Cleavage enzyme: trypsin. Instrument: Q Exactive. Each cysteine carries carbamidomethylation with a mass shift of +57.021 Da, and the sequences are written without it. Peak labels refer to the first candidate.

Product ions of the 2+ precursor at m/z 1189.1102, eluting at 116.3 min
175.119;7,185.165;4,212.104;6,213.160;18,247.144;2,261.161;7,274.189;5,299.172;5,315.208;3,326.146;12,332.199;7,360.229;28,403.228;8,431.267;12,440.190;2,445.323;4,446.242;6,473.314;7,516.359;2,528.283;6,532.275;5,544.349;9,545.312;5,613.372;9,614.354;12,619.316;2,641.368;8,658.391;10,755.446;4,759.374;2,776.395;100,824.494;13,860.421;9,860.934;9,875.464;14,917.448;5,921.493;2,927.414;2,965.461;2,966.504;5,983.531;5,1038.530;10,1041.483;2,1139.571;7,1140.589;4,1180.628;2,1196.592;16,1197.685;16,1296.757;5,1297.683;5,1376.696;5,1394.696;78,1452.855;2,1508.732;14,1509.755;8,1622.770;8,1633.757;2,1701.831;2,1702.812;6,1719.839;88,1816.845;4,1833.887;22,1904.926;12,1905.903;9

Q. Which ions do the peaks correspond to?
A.
- y1 +R, 175.119
- y2 +V, 274.189
- y3 +E, 403.228
- y4 +E, 532.275
- y6 +PF, 776.395
- y7 +V, 875.464
- y8 +Y, 1038.530
- y9 +T, 1139.571
- y10 +G, 1196.592
- y12 +PT, 1394.696
- y13 +N, 1508.732
- y14 +N, 1622.770
- y15 +P, 1719.839
- y15(2+), 860.421
- y16 +N, 1833.887
- y16(2+), 917.448
- y17 +A, 1904.926
- b2 +IV, 213.160
- b3 +F, 360.229
- b4 +L, 473.314
- b5 +A, 544.349
- b6 +N, 658.391
- b7 +P, 755.446
- b9 +NN, 983.531
- y6-17, 759.374
- y12-18, 1376.696
- y15-18, 1701.831
- y15-17, 1702.812
- y16-17, 1816.845
- b6-17, 641.368
- b9-17, 966.504
- a2, 185.165
- a5, 516.359
- internal NP, 212.104
- internal VF, 247.144
- internal FL, 261.161
- internal LAN, 299.172
- internal NPN, 326.146
- internal FLA, 332.199
- internal VFLA, 431.267
- internal NPNN, 440.190
- internal FLAN, 446.242

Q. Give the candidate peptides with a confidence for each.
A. IVFLANPNNPTGTYVPFEEVR
Conf.: very high
Runners-up: none

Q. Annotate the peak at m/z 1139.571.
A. Ion: y9. m/z: 1139.571. Corresponds to the last 9 residues (TYVPFEEVR), charge 1+.